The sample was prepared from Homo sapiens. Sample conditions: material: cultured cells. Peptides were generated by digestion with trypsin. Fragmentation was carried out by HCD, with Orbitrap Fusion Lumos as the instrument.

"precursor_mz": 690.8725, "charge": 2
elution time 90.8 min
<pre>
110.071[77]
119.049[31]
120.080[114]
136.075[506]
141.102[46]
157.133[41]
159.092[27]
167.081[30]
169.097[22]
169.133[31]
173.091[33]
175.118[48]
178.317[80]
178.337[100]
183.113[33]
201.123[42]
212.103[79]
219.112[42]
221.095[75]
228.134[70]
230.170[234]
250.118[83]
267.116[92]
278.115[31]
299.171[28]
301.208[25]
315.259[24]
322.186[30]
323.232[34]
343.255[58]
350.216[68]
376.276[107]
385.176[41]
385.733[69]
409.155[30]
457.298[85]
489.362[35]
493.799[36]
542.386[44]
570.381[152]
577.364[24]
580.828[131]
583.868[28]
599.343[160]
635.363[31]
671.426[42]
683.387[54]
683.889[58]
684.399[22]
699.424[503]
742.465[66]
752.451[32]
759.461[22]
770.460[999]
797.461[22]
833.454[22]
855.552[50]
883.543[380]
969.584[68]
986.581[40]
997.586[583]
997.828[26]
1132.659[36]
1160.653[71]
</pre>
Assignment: [TMT6plex]-LNLEAINYMA
Estimated probability: 0.99
Other contenders: none found
Matched intensity: 66%
Bonds covered: 8 of 9
Taxon: Homo sapiens
Neutral mass: 1379.730 Da
Termini: one end was not made by the enzyme
Residues whose order the peaks leave open: M9-A10
Explained peaks: b(5) at 770.460; b(7) at 997.586; immonium Y at 136.075; b(4) at 699.424; b(6) at 883.543; tag ion at 230.170; b(3) at 570.381; b(2) at 457.298; int NY-CO at 250.118; y(2) at 221.095; b(8) at 1160.653; int NL at 228.134; a(5) at 742.465; b(1) at 343.255; a(6) at 855.552; a(3) at 542.386; a(4) at 671.426; a(8) at 1132.659; b(5)-H2O at 752.451; int NY at 278.115; int NYM at 409.155; int AIN at 299.171; a(1) at 315.259